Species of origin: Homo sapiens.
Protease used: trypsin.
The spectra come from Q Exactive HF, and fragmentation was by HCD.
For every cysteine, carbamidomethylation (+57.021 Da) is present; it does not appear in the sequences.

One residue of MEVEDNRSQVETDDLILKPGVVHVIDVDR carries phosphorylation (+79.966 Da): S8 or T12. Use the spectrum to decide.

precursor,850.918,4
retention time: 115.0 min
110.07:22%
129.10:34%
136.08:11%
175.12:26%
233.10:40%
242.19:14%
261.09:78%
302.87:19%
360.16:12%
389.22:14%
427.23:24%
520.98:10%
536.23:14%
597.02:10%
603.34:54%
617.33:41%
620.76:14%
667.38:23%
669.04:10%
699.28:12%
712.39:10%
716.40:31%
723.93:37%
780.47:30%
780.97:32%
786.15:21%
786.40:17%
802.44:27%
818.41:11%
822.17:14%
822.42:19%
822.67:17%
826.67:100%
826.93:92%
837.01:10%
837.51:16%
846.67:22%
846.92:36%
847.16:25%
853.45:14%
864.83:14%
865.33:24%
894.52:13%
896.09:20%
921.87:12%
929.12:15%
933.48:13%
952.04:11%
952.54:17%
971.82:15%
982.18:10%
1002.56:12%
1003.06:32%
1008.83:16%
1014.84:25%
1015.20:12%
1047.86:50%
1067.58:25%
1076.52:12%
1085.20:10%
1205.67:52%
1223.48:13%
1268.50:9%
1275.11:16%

S8, not T12, is consistent with b11(2+) at 699.28, y18(2+) at 1002.56 and b10 at 1268.50. The modification lies on S8, hence MEVEDNRS(ph)QVETDDLILKPGVVHVIDVDR.

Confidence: 0.99
Fragment assignments: 175.12 is y1; 389.22 is y3; 617.33 is y5; 716.40 is y6; 853.45 is y7; 427.23 is y7(2+); 1205.67 is y11; 603.34 is y11(2+); 667.38 is y12(2+); 723.93 is y13(2+); 780.47 is y14(2+); 837.01 is y15(2+); 894.52 is y16(2+); 952.04 is y17(2+); 1002.56 is y18(2+); 261.09 is b2; 360.16 is b3; 1268.50 is b10; 699.28 is b11(2+); 864.83 is b14(2+); 536.23 is b9-H3PO4(2+); 233.10 is a2; 846.67 is p-NH3(4+); 242.19 is internal LK; 110.07 is imm H; 780.97 is y14(2+) iso1; 837.51 is y15(2+) iso1; 846.92 is p-NH3(4+) iso1; 847.16 is p-NH3(4+) iso2; 865.33 is b14(2+) iso1; 952.54 is y17(2+) iso1